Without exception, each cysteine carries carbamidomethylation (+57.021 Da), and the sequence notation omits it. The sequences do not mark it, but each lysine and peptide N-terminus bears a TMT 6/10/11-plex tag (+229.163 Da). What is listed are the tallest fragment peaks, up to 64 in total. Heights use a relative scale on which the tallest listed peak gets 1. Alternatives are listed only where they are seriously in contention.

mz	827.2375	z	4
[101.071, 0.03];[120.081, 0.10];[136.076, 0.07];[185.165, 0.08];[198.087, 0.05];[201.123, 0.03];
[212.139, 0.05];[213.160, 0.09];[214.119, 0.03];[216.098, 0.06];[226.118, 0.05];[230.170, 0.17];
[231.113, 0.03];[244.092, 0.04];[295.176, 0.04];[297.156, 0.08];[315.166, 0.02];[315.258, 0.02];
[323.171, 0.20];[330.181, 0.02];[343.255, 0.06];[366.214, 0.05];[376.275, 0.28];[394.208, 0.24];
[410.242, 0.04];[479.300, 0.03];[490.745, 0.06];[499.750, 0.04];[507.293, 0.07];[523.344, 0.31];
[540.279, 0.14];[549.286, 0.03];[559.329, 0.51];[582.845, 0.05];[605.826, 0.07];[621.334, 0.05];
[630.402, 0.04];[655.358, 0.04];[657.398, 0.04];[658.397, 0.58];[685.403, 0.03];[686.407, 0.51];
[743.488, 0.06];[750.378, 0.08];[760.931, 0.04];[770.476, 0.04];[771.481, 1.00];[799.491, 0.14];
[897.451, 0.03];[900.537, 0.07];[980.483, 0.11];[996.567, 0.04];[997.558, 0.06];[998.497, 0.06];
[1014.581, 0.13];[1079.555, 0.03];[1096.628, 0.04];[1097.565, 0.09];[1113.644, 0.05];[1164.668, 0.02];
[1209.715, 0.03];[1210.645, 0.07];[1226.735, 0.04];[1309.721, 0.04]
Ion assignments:
376.275	y(1)+
523.344	y(2)+
686.407	y(3)+
799.491	y(4)+
900.537	y(5)+
1014.581	y(6)+
1113.644	y(7)+
1226.735	y(8)+
343.255	b(1)+
559.329	b(3)+
658.397	b(4)+
771.481	b(5)+
996.567	y(6)-H2O+
997.558	y(6)-NH3+
1096.628	y(7)-NH3+
1209.715	y(8)-NH3+
315.258	a(1)+
630.402	a(4)+
743.488	a(5)+
185.165	internal VI-CO
198.087	internal NT-H2O
201.123	internal TV
213.160	internal VI
214.119	internal VN
216.098	internal NT
226.118	internal PQ
244.092	internal NE
297.156	internal PQA
315.166	internal VNT
323.171	internal PPQ
394.208	internal PPQA
410.242	internal PQAI
507.293	internal PPQAI
621.334	internal PPQAIN
101.071	Imm-Q
120.081	Imm-F
136.076	Imm-Y
230.170	tag ion
Best match: ITDVIPPQAINEFTVLVLVNTIYFK (99%)
Formula: C152[13C]8H255N31[15N]2O41
Theoretical neutral mass: 3304.9092 Da
Precursor error: +3.5 ppm
Explained intensity: 81%
Bond coverage: 12 of 24
Source protein: Antithrombin-III (SERPINC1, P41361)
Protein positions: 231-255
Organism: Bos taurus
Residues the ladder does not order: T2-D3, P6-V17

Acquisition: The sample under study is from Bos taurus. Recorded for this sample: material: serum. Proteolysis was carried out with trypsin. Acquisition instrument: Q Exactive.